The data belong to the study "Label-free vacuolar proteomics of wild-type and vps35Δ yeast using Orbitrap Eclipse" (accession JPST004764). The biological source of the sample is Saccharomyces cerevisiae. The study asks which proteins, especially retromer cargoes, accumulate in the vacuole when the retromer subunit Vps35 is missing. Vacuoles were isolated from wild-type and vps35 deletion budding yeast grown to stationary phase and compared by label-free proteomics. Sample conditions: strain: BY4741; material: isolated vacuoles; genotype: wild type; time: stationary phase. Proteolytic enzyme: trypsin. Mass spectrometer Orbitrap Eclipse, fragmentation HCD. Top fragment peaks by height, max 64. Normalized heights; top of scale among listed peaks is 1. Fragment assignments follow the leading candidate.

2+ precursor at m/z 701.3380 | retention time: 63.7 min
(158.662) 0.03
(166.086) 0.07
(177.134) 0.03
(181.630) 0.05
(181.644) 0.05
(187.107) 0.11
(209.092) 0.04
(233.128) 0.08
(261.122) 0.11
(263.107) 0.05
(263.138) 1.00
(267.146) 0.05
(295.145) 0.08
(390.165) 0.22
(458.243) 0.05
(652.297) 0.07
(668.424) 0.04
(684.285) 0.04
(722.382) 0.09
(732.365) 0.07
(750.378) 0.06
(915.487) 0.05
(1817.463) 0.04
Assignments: y1 +F = 166.086 | y2 +P = 263.138 | y5 +PYE = 652.297 | b2 +FF = 295.145 | b7 = 750.378 | b7-H2O = 732.365 | a2 = 267.146 | a7 = 722.382 | int. PY-CO = 233.128 | int. PY = 261.122 | int. PYE = 390.165
Putative peptide: FFVGEGLPYEPF
Confidence: 0.85
Could also be: anything else - 0.15
Monoisotopic mass: 1400.6653 Da; Error: -2.7 ppm; Explained intensity: 77%; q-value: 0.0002; Residues whose order the peaks leave open: V3-L7, P8-E10